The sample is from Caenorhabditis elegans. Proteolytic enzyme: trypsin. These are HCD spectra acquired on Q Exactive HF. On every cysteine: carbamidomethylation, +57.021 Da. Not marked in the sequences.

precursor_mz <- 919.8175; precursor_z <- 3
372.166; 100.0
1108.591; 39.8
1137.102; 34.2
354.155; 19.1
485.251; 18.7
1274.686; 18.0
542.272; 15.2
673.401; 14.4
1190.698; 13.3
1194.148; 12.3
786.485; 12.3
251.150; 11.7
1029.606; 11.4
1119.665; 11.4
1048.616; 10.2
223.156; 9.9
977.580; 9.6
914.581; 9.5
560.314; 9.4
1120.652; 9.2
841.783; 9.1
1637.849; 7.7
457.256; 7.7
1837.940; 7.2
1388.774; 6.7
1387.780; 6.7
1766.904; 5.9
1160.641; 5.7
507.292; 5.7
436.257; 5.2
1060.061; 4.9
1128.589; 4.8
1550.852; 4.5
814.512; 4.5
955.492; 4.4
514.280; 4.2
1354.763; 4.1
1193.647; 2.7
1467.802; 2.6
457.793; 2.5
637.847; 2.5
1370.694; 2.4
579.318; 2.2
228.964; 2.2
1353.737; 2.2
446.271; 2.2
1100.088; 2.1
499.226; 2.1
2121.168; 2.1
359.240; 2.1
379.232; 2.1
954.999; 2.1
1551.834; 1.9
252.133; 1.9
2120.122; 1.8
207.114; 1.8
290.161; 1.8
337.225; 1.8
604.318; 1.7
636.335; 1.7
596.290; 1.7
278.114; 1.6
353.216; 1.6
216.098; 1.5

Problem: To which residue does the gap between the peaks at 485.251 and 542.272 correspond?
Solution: The peaks are 57.021 apart, matching glycine (G) with residue mass 57.021.

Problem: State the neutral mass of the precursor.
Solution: The m/z less the proton mass (1.00728), all multiplied by 3, is 2756.431 Da.

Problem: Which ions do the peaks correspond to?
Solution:
  359.240 y3 +ALR
  446.271 y4 +S
  560.314 y5 +N
  673.401 y6 +I
  786.485 y7 +I
  914.581 y8 +K
  457.793 y8++
  1029.606 y9 +D
  1160.641 y10 +M
  1274.686 y11 +N
  637.847 y11++
  1387.780 y12 +L
  1550.852 y13 +Y
  1637.849 y14 +S
  1766.904 y15 +E
  1837.940 y16 +A
  954.999 y17++ +A
  1060.061 y19++ +PL
  1108.591 y20++ +P
  1137.102 y21++ +G
  1193.647 y22++ +I
  841.783 y23+++ +H
  372.166 b3 +AYH
  485.251 b4 +I
  542.272 b5 +G
  604.318 b12++
  1370.694 b13 +Y
  1100.088 y20-NH3++
  1128.589 y21-NH3++
  354.155 b3-H2O
  207.114 a2
  457.256 a4
  514.280 a5
  223.156 int. HI-CO
  251.150 int. HI
  252.133 int. GPP
  353.216 int. PLAA
  379.232 int. PPLA
  579.318 int. PPLAAE
  1388.774 y12 13C

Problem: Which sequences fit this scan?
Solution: AYHIGPPLAAESYLNMDKIINSALR - almost certain, 99%